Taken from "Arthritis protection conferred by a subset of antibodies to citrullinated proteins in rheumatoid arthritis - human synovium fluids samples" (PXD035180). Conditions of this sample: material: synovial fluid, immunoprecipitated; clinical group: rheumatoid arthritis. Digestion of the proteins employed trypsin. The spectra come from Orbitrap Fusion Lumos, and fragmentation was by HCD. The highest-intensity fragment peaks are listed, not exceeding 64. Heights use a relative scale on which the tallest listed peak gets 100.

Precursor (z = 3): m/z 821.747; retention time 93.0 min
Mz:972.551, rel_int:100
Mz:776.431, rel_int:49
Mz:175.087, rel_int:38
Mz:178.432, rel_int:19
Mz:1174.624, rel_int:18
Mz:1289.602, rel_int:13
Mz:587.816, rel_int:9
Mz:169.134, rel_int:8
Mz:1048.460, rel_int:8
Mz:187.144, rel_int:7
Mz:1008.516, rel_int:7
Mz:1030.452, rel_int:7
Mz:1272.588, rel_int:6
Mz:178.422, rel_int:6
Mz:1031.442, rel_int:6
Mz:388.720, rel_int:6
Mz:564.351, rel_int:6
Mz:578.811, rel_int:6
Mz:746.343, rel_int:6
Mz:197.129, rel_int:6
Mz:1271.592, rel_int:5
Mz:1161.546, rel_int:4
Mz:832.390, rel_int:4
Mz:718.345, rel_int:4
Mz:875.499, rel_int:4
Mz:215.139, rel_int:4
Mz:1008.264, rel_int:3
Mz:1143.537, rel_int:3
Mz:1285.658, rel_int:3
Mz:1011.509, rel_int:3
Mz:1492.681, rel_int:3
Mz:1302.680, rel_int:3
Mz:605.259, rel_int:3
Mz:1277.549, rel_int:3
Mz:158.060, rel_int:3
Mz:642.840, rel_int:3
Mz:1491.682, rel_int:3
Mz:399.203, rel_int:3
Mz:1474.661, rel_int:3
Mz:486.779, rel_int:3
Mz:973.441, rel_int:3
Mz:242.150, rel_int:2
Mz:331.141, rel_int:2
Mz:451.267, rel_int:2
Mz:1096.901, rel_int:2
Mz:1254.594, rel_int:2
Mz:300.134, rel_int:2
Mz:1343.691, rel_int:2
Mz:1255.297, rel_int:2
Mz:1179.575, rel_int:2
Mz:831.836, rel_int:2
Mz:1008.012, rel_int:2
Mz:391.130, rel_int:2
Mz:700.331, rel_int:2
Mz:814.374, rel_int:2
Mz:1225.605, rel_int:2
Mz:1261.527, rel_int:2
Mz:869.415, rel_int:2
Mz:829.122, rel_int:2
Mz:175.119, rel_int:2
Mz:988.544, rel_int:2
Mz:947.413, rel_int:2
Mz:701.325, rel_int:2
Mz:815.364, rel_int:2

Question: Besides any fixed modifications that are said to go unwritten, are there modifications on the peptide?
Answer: Yes, specifically oxidation on M5 and oxidation on W12.

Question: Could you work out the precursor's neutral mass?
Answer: Neutral mass: 2462.219 Da; formula: (m/z − 1.00728) × 3.

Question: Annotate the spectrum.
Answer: y1 175.119; a2 187.144; b2-H2O 197.129; b2 215.139; LQ internal 242.150; W[Oxidation]P internal 300.134; QW[Oxidation] internal 331.141; y6^2+ 388.720; DQM[Oxidation] internal 391.130; W[Oxidation]PV internal 399.203; y3 451.267; y8^2+ 486.779; y4 564.351; y9-H2O^2+ 578.811; y9^2+ 587.816; b5 605.259; y10-H2O^2+ 642.840; b6-H2O 700.331; b6 718.345; y6 776.431; b7-H2O 814.374; b7-NH3 815.364; b7 832.390; y7 875.499; y8 972.551; b9-H2O 1030.452; b9-NH3 1031.442; b9 1048.460; b10-H2O 1143.537; b10 1161.546; y9 1174.624; b11-CH4SO 1225.605; b11-H2O 1271.592; b11-NH3 1272.588; y10-NH3 1285.658; b11 1289.602; y10 1302.680; b12-NH3 1474.661; b12 1491.682; b12 13C 1492.681

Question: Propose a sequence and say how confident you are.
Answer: {"TIDQM[Oxidation]LNSELQW[Oxidation]PVPDIYLR": 0.90}

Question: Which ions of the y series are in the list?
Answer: y1, y3, y4, y6, y7, y8, y9 and y10.